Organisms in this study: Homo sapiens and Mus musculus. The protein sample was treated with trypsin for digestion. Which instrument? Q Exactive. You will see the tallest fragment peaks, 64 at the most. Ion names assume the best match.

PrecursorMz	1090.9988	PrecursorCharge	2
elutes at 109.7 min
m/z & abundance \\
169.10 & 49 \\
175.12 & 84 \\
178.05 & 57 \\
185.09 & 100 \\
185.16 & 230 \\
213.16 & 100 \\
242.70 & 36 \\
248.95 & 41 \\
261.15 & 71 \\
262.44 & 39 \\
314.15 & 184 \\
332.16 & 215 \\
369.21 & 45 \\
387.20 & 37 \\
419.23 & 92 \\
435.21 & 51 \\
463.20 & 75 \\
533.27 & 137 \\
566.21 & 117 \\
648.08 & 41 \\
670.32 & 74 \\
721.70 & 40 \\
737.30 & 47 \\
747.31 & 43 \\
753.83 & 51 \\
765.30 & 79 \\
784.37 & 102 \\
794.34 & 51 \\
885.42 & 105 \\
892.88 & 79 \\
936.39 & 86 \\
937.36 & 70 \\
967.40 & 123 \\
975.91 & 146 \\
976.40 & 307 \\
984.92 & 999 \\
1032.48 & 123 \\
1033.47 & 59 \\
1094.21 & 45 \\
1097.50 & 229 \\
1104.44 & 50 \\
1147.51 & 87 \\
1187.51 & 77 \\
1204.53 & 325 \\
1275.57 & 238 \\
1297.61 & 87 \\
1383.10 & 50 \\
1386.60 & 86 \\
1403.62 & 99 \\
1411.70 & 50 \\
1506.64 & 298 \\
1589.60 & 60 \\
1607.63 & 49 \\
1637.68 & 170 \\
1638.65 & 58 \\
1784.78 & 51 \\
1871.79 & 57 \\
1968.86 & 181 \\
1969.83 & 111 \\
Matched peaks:
185.09	int PS
185.16	a2
213.16	b2
261.15	y3
314.15	int PSF-H2O
332.16	int PSF
419.23	y5
463.20	int PSFM
533.27	y6
566.21	int PSFMC
670.32	y7
753.83	y15^2
784.37	y8
885.42	y9
892.88	y17^2
936.39	y18^2
975.91	y19-H2O^2
976.40	y19-NH3^2
984.92	y19^2
1032.48	y10
1147.51	y11
1187.51	y12-NH3
1204.53	y12
1275.57	y13
1386.60	y14-NH3
1403.62	y14
1506.64	y15
1637.68	y16
1871.79	y18
Suggested sequence: VIPSFMCQAGDFTNHNGTGGK
How sure: almost certain, 99%
Modified residues: none; Mass error: +2.4 ppm; Intensity explained: 71%; Cleavages seen: 16 of 20; From protein: Peptidyl-prolyl cis-trans isomerase F, mitochondrial (PPIF, P30405); Location: 98-118; Observed mass: 2179.983 Da; Order not fixed by the main ion series: V1-I2, G17-T18, G19-K21